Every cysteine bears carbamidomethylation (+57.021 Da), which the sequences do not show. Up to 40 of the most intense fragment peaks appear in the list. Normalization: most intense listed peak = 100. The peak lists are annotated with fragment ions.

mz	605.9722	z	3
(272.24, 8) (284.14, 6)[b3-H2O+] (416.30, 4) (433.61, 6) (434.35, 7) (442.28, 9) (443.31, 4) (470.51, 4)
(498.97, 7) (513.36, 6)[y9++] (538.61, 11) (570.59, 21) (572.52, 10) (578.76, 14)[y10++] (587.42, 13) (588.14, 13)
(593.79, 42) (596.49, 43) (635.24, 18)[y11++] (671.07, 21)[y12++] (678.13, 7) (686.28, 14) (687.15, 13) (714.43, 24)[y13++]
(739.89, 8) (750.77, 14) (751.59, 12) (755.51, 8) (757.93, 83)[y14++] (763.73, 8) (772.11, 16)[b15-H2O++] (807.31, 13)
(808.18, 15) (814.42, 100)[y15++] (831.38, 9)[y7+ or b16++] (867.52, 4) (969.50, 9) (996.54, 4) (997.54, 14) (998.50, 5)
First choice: STLSSAIMGHPSYEVTK[+8.0142]
Posterior probability: 99%
Formula: C72[13C]6H126N18[15N]2O27S
Monoisotopic mass: 1814.8964 Da
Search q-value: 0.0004
Protein's organism: Staphylococcus aureus
Order not shown by the fragments: S1-T2, G9-K17

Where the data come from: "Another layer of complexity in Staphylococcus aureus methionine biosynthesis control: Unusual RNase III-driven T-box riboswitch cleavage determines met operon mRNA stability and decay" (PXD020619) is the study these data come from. Organism: Staphylococcus aureus subsp. aureus str. Newman. Peptides were generated by digestion with trypsin. Expect fragment mass errors of up to 0.5 m/z.